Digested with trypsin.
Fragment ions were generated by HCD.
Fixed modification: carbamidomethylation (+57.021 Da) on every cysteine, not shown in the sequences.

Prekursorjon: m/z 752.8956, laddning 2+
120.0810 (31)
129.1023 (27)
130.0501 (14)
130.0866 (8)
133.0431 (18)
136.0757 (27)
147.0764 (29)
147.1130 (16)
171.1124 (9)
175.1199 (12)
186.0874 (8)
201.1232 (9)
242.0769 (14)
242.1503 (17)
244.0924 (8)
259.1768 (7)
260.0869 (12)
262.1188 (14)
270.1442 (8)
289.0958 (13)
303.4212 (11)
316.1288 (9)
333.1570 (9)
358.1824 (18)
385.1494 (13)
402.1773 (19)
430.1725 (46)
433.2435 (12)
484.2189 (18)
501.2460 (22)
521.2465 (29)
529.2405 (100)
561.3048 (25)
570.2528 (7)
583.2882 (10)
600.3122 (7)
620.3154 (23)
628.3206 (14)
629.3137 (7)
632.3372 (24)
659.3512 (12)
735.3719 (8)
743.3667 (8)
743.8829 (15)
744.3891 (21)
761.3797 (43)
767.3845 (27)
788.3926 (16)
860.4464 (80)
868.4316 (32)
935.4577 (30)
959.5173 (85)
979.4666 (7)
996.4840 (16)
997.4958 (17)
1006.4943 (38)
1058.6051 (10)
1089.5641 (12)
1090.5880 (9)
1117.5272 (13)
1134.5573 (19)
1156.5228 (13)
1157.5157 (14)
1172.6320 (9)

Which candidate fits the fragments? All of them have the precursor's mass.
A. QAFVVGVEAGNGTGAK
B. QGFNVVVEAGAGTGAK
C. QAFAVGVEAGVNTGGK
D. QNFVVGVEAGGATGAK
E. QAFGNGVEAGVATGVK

The answer is B. The matched b and y ions number 2 for A, 10 for B, 2 for C, 6 for D and 1 for E.

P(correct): 99%
Assignments: 120.0810 is Imm-F | 129.1023 is y1-H2O | 130.0866 is y1-NH3 | 147.1130 is y1 | 186.0874 is b2 | 201.1232 is y2-NH3 | 262.1188 is int FN | 316.1288 is b3-NH3 | 333.1570 is b3 | 430.1725 is b4-NH3 | 433.2435 is y5 | 529.2405 is b5-NH3 | 561.3048 is y7 | 632.3372 is y8 | 743.3667 is y9-H2O | 743.8829 is precursor-H2O++ | 744.3891 is precursor-H2O++ 13C | 761.3797 is y9 | 860.4464 is y10 | 959.5173 is y11 | 1172.6320 is y13